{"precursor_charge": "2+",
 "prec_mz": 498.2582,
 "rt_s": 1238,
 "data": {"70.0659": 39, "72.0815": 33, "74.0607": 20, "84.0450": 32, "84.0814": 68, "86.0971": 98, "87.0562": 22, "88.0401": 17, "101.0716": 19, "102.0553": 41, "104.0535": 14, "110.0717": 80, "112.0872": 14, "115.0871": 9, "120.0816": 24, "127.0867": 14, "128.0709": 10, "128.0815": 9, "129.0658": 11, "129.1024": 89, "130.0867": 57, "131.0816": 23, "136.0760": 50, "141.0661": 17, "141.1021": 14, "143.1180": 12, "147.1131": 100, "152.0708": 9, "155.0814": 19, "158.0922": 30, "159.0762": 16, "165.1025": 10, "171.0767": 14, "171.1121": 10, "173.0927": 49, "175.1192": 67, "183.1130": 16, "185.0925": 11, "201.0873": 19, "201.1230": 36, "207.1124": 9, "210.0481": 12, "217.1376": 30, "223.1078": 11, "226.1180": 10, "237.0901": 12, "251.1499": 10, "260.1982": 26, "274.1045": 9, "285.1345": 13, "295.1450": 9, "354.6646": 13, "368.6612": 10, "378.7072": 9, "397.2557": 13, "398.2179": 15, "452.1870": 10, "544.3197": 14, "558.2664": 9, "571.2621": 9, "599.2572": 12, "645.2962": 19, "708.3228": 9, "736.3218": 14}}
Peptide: AENHFHLK (prob. 98%)
Mods: none | Calculated mass: 994.4985 Da | Error: +3.4 ppm | Intensity explained: 52% | Backbone bonds with an ion: 5 of 7 | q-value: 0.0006 | Measured neutral mass: 994.502 Da
Peaks accounted for: 147.1131 y1, 86.0971 imm. L/I, 129.1024 y1-H2O, 110.0717 imm. H, 84.0814 imm. K-NH3, 130.0867 y1-NH3, 173.0927 a2, 102.0553 imm. E, 84.0450 imm. E-H2O, 260.1982 y2, 120.0816 imm. F, 87.0562 imm. N, 201.0873 b2, 398.2179 y6++, 544.3197 y4, 736.3218 b6, 397.2557 y3, 599.2572 b5, 368.6612 b6++, 452.1870 b4, 708.3228 a6, 571.2621 a5

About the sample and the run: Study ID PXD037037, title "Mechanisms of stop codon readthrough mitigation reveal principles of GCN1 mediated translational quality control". The study's record names Caenorhabditis elegans and Homo sapiens. For digestion, trypsin was used. Fragment spectra were generated by HCD and measured on Q Exactive HF.